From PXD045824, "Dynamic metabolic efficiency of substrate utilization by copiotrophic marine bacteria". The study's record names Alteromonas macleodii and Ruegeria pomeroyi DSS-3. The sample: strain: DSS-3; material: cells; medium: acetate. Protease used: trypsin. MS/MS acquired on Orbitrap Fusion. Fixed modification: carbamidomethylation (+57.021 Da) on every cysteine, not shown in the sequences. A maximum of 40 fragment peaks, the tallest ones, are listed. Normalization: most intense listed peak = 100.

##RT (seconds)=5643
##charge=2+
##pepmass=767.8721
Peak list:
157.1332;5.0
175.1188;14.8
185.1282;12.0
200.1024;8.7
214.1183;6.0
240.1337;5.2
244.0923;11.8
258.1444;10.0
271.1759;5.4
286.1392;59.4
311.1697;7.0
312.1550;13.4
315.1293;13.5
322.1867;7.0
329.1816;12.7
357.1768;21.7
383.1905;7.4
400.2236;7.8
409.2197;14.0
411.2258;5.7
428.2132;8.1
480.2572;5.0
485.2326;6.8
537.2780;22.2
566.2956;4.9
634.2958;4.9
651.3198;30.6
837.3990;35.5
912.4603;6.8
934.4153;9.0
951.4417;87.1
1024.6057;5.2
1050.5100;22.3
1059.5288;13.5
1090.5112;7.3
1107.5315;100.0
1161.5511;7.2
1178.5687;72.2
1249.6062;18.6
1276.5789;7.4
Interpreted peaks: [(175.1188, "y1 +R"), (322.1867, "y2 +F"), (409.2197, "y3 +S"), (480.2572, "y4 +A"), (537.2780, "y5 +G"), (651.3198, "y6 +N"), (837.3990, "y7 +W"), (951.4417, "y8 +N"), (1050.5100, "y9 +V"), (1107.5315, "y10 +G"), (1178.5687, "y11 +A"), (1249.6062, "y12 +A"), (286.1392, "b3 +GDL"), (357.1768, "b4 +A"), (428.2132, "b5 +A"), (485.2326, "b6 +G"), (634.2958, "y6-NH3"), (934.4153, "y8-NH3"), (1090.5112, "y10-NH3"), (1161.5511, "y11-NH3"), (566.2956, "b7-H2O"), (258.1444, "a3"), (329.1816, "a4"), (157.1332, "internal LA-CO"), (185.1282, "internal LA"), (200.1024, "internal AAG"), (214.1183, "internal VN")]
Sequences that fit:
1. GDLAAGVNWNGASFR (confident)
Chemical formula: C67H99N21O21
Theoretical neutral mass: 1533.7324 Da
Bonds covered: 12 of 14
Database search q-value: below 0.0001
Protein: Putrescine-binding periplasmic protein (potD, Q5LT08)
Location: 213-227
Organism: Ruegeria pomeroyi
Neutral mass: 1533.730 Da
Residues whose order the peaks leave open: G1-L3